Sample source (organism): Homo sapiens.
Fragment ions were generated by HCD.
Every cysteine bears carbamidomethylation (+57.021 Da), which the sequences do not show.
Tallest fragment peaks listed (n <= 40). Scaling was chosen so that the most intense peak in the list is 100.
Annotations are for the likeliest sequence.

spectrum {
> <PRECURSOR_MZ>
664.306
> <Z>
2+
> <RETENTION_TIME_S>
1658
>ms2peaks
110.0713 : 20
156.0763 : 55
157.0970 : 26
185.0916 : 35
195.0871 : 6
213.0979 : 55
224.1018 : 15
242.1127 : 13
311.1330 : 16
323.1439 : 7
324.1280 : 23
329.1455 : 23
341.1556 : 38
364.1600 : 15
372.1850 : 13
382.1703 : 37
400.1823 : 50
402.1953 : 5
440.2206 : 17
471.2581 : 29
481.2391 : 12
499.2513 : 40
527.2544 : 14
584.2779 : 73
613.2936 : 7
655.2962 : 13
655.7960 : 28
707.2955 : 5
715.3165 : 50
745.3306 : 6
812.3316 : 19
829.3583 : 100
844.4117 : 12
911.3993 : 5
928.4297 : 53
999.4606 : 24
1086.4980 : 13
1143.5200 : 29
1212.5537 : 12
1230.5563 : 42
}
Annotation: 156.0763 is y1 +H; 213.0979 is y2 +G; 341.1556 is y3 +Q; 440.2206 is y4 +V; 527.2544 is y5 +S; 584.2779 is y6 +G; 715.3165 is y7 +M; 829.3583 is y8 +N; 928.4297 is y9 +V; 999.4606 is y10 +A; 1086.4980 is y11 +S; 1143.5200 is y12 +G; 1230.5563 is y13 +S; 185.0916 is b2 +PS; 242.1127 is b3 +G; 329.1455 is b4 +S; 400.1823 is b5 +A; 499.2513 is b6 +V; 613.2936 is b7 +N; 195.0871 is y2-18; 323.1439 is y3-18; 324.1280 is y3-17; 812.3316 is y8-17; 911.3993 is y9-17; 224.1018 is b3-18; 311.1330 is b4-18; 382.1703 is b5-18; 481.2391 is b6-18; 157.0970 is a2; 372.1850 is a5; 471.2581 is a6; 655.2962 is p-18^2; 655.7960 is p-17^2; 110.0713 is imm. H
Peptide call: PSGSAVNMGSVQGH
Estimated probability: 99%
PTMs: none; Protein match: Protein PRRC2B (PRRC2B, Q5JSZ5); Protein positions: 2168-2181; Species: Homo sapiens; Precursor neutral mass: 1326.597 Da; Residues whose order the peaks leave open: none